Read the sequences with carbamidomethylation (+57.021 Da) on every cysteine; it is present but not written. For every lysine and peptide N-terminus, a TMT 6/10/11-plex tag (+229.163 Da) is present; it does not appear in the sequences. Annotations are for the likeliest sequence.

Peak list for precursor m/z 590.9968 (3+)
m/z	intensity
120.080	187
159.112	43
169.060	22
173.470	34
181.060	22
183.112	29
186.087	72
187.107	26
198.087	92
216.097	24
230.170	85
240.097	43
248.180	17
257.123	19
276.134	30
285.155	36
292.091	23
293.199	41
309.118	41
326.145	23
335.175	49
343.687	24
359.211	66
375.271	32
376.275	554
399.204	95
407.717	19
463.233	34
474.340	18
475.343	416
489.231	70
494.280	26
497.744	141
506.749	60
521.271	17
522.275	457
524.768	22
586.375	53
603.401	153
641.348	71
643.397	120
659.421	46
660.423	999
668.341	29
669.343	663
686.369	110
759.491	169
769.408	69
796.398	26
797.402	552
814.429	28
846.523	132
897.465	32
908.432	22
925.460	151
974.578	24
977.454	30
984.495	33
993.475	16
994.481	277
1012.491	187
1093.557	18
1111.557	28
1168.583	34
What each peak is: [(376.275, "y1"), (475.343, "y2"), (603.401, "y3"), (660.423, "y4"), (759.491, "y5"), (846.523, "y6"), (974.578, "y7"), (359.211, "b1"), (522.275, "b2"), (669.343, "b3"), (797.402, "b4"), (925.460, "b5"), (1012.491, "b6"), (1111.557, "b7"), (1168.583, "b8"), (586.375, "y3-NH3"), (643.397, "y4-NH3"), (908.432, "b5-NH3"), (994.481, "b6-H2O"), (1093.557, "b7-H2O"), (494.280, "a2"), (641.348, "a3"), (769.408, "a4"), (897.465, "a5"), (984.495, "a6"), (159.112, "int. SV-CO"), (186.087, "int. GQ"), (187.107, "int. SV"), (198.087, "int. QS-H2O"), (216.097, "int. QS"), (257.123, "int. QQ"), (276.134, "int. FQ"), (285.155, "int. VGQ"), (120.080, "Imm-F"), (230.170, "tag ion")]
Rank 1: EYFQQSVGQVK (high, 99%)
Mods: only the fixed ones
Formula: C75[13C]8H129N17[15N]2O23
Calculated mass: 1769.9718 Da
Mass error: -1.8 ppm
Share of listed intensity explained: 84%
Bond coverage: 10 of 10
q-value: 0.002
From protein: Putative RNA annealing protein (CTHT_0005620, G0RY68)
Location: 116-126
Species: Chaetomium thermophilum
Peptide ends: one end was not made by the enzyme

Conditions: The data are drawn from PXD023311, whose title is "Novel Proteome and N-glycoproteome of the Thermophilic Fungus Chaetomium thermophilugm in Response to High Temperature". The sample derives from Thermochaetoides thermophila. Conditions of this sample: strain: CGMCC 3.17990; material: mycelium; medium: CCM medium; time: 3 days growth; temperature: 30, 50 and 55 °C mixed in one TMT set; fraction: 9. Enzyme used for proteolysis: trypsin. These are HCD spectra acquired on Q Exactive Plus.